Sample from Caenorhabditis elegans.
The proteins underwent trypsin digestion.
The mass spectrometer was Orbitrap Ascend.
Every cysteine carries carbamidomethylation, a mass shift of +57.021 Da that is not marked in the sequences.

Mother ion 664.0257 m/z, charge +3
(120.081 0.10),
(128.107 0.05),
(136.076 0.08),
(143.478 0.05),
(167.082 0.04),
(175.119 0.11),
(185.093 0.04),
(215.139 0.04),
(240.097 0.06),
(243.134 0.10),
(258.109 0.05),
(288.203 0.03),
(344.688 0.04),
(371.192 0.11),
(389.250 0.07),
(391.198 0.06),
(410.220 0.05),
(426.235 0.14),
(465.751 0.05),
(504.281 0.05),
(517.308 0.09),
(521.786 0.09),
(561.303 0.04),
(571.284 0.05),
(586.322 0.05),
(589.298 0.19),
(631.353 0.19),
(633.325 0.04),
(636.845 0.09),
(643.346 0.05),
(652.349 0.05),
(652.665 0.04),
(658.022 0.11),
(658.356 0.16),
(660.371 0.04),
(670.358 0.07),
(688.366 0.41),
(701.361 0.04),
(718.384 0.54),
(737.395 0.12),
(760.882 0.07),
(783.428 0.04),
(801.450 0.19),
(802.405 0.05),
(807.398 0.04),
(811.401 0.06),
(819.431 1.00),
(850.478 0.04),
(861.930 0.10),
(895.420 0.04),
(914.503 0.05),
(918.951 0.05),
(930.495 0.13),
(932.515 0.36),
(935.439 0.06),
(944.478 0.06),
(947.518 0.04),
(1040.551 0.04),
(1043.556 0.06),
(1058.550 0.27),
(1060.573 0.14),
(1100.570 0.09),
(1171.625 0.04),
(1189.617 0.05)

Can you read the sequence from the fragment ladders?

The precursor ion at m/z 664.0257 carries charge 3+, so its neutral mass is 1989.055 Da.

y series, read from the C-terminus, starting from water plus a proton (19.018):
y1 175.119: +156.101 = R
y2 288.203: +113.084 = L/I
y3 389.250: +101.047 = T
y4 517.308: +128.058 = Q
y5 631.353: +114.045 = N
y6 718.384: +87.031 = S
y7 819.431: +101.047 = T
y8 932.515: +113.084 = L/I
y9 1060.573: +128.058 = Q
y10 1189.617: +129.044 = E
Remainder from the last y ion to MH+: 800.45 = a stretch of undetermined residues

b ladder, starting at 1.007 for a proton, read from the N-terminus:
b2 185.093: +184.086 = tentatively P + S, order unknown
b4 426.235: +241.142 = tentatively L/I + Q, order unknown
b5 589.298: +163.063 = Y
b6 688.366: +99.068 = V
b7 801.450: +113.084 = L/I
b8 930.495: +129.045 = E
b9 1058.550: +128.055 = Q
b10 1171.625: +113.075 = L/I

These steps get as far as {184.086}{241.142}YVLEQLTSNQTLR, leaving the gaps open. L is written for L/I.

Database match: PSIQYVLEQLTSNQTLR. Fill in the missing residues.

The gap of 184.086 is PS, calculated 184.085.
The gap of 241.142 is IQ, calculated 241.143.
Calculated mass 1989.053 Da; observed 1989.055 Da.

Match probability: 99%
Interpreted peaks:
mz,ion
136.076,imm. Y
167.082,b2-H2O
175.119,y1
185.093,b2
215.139,internal-LT
240.097,internal-EQ-H2O
243.134,internal-LE
258.109,internal-EQ
288.203,y2
371.192,internal-LEQ
389.250,y3
391.198,internal-QYV
410.220,y7²⁺
426.235,b4
504.281,internal-IQYV
517.308,y4
521.786,y9-H2O²⁺
561.303,a5
571.284,b5-H2O
589.298,b5
631.353,y5
643.346,y11-NH3²⁺
658.022,prec-H2O³⁺
658.356,prec-H2O³⁺ isotope
660.371,a6
670.358,b6-H2O
688.366,b6
701.361,y6-NH3
718.384,y6
801.450,b7
802.405,y7-NH3
819.431,y7
914.503,y8-H2O
930.495,b8
932.515,y8
1043.556,y9-NH3
1058.550,b9
1060.573,y9
1171.625,b10
1189.617,y10